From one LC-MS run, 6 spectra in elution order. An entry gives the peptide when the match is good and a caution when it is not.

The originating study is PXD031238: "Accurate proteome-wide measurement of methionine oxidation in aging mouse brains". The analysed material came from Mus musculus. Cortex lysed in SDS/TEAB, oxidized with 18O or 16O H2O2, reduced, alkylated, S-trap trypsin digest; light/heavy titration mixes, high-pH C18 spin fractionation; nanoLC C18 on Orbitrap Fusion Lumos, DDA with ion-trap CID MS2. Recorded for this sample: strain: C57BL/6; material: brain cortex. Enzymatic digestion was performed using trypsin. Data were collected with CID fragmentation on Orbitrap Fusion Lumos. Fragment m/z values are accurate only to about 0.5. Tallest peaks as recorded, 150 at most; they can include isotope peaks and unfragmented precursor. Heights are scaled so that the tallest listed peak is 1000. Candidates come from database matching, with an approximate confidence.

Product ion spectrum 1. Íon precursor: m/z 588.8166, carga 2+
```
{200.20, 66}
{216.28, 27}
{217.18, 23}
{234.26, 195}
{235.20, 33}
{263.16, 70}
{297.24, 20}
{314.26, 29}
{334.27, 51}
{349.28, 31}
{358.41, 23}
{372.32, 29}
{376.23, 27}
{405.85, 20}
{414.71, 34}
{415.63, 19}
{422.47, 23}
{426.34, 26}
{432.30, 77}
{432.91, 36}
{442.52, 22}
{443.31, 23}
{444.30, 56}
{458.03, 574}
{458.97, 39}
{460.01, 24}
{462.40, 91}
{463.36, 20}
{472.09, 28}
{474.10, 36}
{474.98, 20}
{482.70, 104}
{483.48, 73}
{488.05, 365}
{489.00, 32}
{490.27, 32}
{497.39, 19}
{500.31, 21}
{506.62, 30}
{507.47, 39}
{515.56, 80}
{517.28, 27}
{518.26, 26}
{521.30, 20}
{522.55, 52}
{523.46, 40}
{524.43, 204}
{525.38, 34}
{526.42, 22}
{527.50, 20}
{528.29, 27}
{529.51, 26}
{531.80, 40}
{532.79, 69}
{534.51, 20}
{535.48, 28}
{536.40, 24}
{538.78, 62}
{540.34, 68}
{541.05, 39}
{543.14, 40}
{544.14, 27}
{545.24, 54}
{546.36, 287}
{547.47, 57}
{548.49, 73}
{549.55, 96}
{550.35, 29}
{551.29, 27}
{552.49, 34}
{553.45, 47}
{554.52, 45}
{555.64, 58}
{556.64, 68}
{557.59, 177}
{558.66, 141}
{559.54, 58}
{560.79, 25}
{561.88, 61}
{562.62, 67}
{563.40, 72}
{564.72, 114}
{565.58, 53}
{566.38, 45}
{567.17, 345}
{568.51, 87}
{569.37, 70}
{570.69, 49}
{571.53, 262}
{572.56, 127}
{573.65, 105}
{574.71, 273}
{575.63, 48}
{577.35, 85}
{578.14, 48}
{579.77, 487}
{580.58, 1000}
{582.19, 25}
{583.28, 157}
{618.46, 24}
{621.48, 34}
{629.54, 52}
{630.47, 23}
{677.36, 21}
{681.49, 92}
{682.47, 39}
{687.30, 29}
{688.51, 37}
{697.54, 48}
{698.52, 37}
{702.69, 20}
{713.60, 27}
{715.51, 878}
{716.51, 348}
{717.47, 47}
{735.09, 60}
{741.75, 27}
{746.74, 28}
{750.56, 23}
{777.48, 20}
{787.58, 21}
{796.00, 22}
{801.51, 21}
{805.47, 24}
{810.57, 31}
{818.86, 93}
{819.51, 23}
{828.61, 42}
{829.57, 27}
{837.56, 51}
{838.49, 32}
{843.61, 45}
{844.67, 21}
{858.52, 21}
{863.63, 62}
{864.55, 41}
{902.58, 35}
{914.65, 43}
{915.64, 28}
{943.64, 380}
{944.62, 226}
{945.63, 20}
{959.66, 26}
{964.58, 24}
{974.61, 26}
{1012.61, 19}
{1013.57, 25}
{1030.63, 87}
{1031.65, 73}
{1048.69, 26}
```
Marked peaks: y2-H2O 216.28 | y2 234.26 | b2 263.16 | b3 334.27 | y3 349.28 | y9++ 458.03 | y4 or b4 462.40 | p-H2O++ 579.77 | y6 618.46 | y7 715.51 | y7 iso1 716.51 | b8-H2O 810.57 | b8 828.61 | b8 iso1 829.57 | y8 843.61 | y8 iso1 844.67 | y9 914.65 | b9 943.64 | b9 iso1 944.62 | b10-NH3 1013.57 | b10 1030.63
Putative peptide: FN(+0.98)AKPGVIDSK
Estimated probability: 0.99

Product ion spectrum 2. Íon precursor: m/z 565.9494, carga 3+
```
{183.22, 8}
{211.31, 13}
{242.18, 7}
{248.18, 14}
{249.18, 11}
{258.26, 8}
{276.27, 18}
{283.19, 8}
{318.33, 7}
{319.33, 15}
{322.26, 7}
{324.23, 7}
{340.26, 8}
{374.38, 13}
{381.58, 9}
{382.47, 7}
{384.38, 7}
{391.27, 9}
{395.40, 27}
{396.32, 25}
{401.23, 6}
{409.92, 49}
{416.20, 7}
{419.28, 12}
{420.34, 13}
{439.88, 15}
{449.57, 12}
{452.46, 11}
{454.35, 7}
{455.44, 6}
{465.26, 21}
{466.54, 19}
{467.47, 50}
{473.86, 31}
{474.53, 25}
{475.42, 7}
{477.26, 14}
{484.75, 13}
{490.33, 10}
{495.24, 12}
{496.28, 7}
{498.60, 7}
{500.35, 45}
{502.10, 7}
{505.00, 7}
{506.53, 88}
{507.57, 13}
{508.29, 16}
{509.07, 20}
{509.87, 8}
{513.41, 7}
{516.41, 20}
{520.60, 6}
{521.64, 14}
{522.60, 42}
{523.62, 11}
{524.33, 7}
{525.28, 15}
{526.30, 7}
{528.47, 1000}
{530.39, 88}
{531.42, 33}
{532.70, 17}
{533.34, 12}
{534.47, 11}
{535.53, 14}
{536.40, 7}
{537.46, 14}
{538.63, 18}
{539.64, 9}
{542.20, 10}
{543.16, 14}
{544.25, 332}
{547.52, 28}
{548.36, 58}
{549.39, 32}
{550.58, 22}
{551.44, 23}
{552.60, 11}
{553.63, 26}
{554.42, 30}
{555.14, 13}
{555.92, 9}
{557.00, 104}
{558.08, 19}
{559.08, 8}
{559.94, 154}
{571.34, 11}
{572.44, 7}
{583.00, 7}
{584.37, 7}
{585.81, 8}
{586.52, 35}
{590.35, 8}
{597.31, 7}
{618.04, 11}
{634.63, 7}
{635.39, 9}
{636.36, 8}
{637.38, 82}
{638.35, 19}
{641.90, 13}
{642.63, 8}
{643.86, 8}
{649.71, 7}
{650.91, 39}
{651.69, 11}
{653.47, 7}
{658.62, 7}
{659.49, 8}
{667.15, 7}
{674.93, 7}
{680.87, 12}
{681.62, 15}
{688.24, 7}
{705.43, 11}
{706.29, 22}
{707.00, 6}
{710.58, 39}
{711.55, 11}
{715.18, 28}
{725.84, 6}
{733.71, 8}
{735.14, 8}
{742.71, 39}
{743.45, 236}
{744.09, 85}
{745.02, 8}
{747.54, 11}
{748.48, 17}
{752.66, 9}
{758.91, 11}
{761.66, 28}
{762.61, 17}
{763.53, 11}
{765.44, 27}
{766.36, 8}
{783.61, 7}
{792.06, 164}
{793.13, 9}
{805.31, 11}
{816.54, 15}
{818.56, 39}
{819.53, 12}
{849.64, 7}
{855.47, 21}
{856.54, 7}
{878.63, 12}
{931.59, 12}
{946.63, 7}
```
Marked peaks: no ion series assigned
Putative peptide: unidentified

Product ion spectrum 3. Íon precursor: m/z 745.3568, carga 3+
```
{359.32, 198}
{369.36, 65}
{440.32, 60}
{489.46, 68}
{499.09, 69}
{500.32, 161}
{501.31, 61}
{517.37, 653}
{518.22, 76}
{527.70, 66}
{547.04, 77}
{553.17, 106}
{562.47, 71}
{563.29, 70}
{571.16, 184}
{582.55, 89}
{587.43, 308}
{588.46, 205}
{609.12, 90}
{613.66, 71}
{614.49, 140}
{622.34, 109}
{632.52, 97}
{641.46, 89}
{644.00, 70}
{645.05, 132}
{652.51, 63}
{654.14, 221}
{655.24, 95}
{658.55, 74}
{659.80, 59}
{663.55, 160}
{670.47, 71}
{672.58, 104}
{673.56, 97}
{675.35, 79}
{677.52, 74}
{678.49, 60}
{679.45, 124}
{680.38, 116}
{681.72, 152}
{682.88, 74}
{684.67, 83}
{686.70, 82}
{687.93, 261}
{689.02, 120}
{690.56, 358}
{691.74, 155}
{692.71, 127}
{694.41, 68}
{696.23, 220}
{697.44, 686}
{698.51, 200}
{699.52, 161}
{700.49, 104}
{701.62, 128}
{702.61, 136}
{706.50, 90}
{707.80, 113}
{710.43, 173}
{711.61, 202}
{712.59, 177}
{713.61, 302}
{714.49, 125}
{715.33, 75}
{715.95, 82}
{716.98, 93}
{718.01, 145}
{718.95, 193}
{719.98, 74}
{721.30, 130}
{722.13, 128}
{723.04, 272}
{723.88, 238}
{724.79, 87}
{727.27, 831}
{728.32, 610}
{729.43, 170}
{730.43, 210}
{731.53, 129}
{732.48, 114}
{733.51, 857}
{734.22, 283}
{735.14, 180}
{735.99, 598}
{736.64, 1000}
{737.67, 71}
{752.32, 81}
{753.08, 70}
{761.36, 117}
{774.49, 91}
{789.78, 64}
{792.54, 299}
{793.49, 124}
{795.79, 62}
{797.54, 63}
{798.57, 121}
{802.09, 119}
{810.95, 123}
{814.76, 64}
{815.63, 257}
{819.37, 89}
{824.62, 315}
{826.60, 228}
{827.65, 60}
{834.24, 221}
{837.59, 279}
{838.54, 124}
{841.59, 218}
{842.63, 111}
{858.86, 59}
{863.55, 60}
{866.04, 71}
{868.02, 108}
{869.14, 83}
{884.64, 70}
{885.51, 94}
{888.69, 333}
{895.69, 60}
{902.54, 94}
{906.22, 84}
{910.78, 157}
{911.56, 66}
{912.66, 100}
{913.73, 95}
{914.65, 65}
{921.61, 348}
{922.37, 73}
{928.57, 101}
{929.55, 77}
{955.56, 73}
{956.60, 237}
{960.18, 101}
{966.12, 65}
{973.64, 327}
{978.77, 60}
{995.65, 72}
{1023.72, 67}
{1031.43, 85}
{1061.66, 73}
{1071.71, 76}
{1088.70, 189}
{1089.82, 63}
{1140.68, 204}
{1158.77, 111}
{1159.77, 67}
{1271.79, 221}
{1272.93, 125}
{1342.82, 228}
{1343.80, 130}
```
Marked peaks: y4 500.32 | y4 iso1 501.31 | y5 587.43 | b5 614.49 | b13-H2O++ 690.56 | b6 713.61 | b6 iso1 714.49 | b7 841.59 | b7 iso1 842.63 | b8 928.57 | b8 iso1 929.55
Putative peptide: QQTQQVQSPVDSATM(+15.99)SPVER with an M+2 precursor
Estimated probability: 0.40

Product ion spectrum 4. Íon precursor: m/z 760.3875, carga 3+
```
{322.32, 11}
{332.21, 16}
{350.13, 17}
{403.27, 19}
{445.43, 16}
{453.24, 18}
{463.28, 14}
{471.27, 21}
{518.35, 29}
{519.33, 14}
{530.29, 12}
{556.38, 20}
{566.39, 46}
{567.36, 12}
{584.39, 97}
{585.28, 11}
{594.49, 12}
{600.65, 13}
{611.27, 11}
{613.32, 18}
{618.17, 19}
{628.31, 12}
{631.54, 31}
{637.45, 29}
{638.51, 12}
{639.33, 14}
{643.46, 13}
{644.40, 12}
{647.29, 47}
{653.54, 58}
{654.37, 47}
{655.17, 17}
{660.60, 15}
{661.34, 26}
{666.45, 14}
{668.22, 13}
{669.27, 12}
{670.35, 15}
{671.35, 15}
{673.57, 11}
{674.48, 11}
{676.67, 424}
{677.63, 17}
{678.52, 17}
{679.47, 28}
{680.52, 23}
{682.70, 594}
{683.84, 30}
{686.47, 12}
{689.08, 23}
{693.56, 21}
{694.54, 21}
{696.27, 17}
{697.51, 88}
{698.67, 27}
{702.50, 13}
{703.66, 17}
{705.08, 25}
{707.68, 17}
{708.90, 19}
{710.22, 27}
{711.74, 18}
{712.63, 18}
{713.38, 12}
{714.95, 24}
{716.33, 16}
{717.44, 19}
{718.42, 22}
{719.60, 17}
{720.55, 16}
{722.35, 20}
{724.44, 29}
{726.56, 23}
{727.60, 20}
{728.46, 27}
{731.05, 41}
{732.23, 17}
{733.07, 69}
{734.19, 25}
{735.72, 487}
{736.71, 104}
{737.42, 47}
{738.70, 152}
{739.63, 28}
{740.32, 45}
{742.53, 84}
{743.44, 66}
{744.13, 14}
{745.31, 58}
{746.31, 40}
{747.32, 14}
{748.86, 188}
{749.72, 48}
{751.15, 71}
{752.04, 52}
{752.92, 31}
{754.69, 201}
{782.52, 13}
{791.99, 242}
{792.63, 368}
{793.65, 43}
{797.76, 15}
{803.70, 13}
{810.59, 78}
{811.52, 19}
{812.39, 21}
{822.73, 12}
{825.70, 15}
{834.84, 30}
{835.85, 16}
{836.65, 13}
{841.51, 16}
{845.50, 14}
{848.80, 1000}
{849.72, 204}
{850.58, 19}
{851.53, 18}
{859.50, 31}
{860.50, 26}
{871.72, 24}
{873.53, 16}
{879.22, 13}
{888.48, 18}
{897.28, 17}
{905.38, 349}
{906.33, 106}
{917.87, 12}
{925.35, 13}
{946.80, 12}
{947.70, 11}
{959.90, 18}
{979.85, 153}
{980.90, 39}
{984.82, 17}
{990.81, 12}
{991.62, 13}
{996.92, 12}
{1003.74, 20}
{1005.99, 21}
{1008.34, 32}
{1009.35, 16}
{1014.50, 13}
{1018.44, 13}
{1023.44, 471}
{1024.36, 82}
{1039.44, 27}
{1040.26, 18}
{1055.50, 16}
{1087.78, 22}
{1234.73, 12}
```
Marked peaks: no ion series assigned
Putative peptide: none found

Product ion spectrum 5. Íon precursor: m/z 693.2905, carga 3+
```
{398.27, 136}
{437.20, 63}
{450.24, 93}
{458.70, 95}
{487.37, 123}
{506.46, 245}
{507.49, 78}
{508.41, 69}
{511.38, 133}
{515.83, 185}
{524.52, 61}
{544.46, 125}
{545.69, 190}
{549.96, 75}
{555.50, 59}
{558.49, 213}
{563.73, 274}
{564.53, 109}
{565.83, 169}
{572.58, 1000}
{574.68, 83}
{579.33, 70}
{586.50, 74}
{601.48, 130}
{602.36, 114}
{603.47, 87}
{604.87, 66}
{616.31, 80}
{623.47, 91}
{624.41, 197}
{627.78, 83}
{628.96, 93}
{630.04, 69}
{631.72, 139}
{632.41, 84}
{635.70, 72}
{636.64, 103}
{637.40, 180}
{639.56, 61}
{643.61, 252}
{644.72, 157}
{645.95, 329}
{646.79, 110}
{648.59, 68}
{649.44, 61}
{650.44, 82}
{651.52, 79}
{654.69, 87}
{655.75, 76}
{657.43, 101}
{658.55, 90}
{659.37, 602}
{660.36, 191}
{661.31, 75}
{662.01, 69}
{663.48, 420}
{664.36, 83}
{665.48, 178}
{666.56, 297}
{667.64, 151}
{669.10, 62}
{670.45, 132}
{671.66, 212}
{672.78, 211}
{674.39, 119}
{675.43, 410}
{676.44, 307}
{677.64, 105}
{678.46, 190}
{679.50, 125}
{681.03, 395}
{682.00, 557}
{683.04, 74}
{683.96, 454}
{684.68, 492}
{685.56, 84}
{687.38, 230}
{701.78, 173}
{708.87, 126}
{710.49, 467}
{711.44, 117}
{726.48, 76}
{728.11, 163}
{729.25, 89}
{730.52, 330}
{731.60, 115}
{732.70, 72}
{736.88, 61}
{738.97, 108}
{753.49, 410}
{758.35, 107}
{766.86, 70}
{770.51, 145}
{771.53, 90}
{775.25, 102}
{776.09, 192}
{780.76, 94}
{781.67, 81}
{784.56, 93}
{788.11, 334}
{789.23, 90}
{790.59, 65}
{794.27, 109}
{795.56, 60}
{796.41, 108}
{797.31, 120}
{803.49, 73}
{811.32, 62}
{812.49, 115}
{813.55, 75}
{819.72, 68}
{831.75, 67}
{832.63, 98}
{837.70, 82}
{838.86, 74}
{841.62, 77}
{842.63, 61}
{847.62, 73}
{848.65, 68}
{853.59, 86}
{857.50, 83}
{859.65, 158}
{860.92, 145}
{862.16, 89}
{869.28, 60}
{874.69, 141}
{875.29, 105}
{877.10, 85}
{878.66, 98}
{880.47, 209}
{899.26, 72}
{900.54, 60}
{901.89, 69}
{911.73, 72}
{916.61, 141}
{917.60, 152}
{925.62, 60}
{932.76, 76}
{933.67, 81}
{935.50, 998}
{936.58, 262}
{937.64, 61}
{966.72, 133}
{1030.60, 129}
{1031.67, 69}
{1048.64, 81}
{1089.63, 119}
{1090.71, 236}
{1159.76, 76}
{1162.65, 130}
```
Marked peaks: b5 511.38 | b9++ or y8-H2O++ 515.83 | b10++ 572.58 | b6 624.41 | b11++ 645.95 | y5 659.37 | y5 iso1 660.36 | y10++ 663.48 | b12++ 710.49 | y11++ 728.11 | b13++ 738.97 | b7 753.49 | y12++ 784.56 | y6 788.11 | y6 iso1 789.23 | b14++ 812.49 | b15++ 877.10 | b8 916.61 | y7 935.50 | y7 iso1 936.58 | b9 1030.60 | b9 iso1 1031.67 | y8 1048.64 | y9 1162.65
Putative peptide: THNSALEYNIFEGM[+15.9949]EC[+47.9847]R
Estimated probability: 0.40

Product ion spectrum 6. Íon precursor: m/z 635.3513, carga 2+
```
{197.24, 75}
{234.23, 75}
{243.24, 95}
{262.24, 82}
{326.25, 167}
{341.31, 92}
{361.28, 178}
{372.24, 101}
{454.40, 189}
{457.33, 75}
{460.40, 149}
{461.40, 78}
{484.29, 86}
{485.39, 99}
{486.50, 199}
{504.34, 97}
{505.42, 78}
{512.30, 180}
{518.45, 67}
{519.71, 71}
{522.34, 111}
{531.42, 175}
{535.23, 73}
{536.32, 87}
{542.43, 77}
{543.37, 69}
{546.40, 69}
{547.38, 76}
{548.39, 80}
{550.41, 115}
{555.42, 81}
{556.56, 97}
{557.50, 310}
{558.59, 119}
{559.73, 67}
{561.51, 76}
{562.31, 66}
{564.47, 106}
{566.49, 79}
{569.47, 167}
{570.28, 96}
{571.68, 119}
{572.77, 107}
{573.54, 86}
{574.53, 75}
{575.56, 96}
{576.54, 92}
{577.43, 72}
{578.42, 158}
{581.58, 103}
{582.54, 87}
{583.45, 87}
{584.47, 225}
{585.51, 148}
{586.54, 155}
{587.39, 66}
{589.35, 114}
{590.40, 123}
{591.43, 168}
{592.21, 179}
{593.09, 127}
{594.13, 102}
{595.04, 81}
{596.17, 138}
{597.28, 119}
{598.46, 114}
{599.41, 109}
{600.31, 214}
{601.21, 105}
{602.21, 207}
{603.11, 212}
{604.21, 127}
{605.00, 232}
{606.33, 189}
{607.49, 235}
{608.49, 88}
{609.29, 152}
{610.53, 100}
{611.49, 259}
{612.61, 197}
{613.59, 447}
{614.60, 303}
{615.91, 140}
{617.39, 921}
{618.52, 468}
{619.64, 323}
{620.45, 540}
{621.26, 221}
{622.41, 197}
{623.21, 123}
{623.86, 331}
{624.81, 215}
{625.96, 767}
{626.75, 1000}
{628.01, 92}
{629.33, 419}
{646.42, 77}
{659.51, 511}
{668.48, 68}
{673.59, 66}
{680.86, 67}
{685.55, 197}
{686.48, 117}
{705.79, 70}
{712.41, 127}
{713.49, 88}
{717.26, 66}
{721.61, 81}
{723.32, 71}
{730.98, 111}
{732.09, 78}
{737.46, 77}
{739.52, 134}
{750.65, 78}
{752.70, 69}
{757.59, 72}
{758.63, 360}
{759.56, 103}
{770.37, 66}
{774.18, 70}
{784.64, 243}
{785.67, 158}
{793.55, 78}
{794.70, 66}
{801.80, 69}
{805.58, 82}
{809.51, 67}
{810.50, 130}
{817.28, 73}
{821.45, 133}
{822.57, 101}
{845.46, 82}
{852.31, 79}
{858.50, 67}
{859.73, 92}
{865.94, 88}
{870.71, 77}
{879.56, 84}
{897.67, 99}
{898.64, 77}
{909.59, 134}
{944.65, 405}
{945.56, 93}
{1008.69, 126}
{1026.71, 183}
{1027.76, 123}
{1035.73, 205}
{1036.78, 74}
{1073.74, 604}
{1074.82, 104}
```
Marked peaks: b2 197.24 | y2 262.24 | b3 326.25 | y3 361.28 | y4 460.40 | b4 512.30 | y5 531.42 | b5 611.49 | p-H2O++ 626.75 | y6 659.51 | b6 739.52 | y7 758.63 | y7 iso1 759.56 | b7-NH3 793.55 | b7 810.50 | b8 909.59 | y8 944.65 | y8 iso1 945.56 | b9 1008.69 | y9 1073.74 | y9 iso1 1074.82
Putative peptide: PVEWVQAVVSR
Estimated probability: 0.99